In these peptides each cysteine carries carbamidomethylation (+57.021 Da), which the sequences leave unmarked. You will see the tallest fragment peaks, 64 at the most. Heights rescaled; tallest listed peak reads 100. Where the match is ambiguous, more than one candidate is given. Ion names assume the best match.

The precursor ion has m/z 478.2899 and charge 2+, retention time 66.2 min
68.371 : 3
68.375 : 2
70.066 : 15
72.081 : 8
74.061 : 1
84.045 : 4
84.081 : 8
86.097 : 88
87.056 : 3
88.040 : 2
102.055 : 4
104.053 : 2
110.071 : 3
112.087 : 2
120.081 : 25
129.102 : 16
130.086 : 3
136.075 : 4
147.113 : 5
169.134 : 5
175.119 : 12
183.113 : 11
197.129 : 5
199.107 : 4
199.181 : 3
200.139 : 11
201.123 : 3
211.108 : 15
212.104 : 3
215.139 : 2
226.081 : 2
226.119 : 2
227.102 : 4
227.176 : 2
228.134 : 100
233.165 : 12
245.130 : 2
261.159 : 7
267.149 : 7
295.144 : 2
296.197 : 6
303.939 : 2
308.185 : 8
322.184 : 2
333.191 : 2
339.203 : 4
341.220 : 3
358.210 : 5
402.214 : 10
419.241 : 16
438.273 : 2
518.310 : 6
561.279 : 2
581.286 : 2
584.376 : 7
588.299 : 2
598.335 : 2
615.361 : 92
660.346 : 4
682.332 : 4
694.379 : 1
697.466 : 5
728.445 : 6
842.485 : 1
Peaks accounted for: [(175.119, "y(1) +R"), (322.184, "y(2) +F"), (419.241, "y(3) +P"), (518.310, "y(4) +V"), (615.361, "y(5) +P"), (308.185, "y(5)(2+)"), (728.445, "y(6) +I"), (842.485, "y(7) +N"), (228.134, "b(2) +LN"), (341.220, "b(3) +I"), (438.273, "b(4) +P"), (402.214, "y(3)-NH3"), (598.335, "y(5)-NH3"), (211.108, "b(2)-NH3"), (200.139, "a(2)"), (169.134, "internal-PV-CO"), (197.129, "internal-PV"), (245.130, "internal-PF"), (70.066, "immonium P"), (72.081, "immonium V"), (86.097, "immonium L/I"), (87.056, "immonium N"), (112.087, "immonium R-NH3"), (120.081, "immonium F")]
Interpretation: LNIPVPFR
Certainty: confident, 99%
PTMs: none
Elemental formula: C46H74N12O10
Bond coverage: 7 of 7
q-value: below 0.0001
Taxon: Mus musculus

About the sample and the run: The sample was prepared from Mus musculus. Digestion was done with trypsin. MS2 spectra: HCD, acquired on Q Exactive HF.